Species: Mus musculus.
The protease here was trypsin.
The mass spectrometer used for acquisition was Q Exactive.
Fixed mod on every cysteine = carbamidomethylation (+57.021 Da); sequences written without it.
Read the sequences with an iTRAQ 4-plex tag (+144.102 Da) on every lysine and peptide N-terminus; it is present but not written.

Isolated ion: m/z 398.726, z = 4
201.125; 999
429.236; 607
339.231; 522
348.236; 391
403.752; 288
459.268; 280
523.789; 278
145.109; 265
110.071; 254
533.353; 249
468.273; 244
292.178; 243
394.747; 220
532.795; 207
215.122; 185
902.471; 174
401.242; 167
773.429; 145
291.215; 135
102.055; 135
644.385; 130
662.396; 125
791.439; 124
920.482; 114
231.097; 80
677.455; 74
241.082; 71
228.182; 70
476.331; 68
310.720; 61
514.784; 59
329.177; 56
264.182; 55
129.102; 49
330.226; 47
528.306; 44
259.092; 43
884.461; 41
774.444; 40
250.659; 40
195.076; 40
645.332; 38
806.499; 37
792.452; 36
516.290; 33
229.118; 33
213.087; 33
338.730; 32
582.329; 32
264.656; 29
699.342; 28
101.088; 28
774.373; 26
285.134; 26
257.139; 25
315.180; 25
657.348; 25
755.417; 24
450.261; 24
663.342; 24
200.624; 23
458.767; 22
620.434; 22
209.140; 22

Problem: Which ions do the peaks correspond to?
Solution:
y1: 291.215
y2: 348.236
y3: 620.434
y3^2: 310.720
y4: 677.455
y4^2: 339.231
y5: 806.499
y5^2: 403.752
y6^2: 468.273
y7^2: 532.795
y8^2: 582.329
b1: 292.178
b2: 429.236
b2^2: 215.122
b3: 528.306
b3^2: 264.656
b4: 657.348
b4^2: 329.177
y2-18: 330.226
y5-18^2: 394.747
y6-18^2: 459.268
y7-18^2: 523.789
a1: 264.182
a2: 401.242
int. VE-28: 201.125
int. VE: 229.118
int. EE-28: 231.097
int. EE-18: 241.082
int. EE: 259.092
int. EGKG: 516.290
E immonium: 102.055
H immonium: 110.071
tag ion: 145.109

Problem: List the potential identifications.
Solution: FHVEEEGKGK
Posterior probability: 99%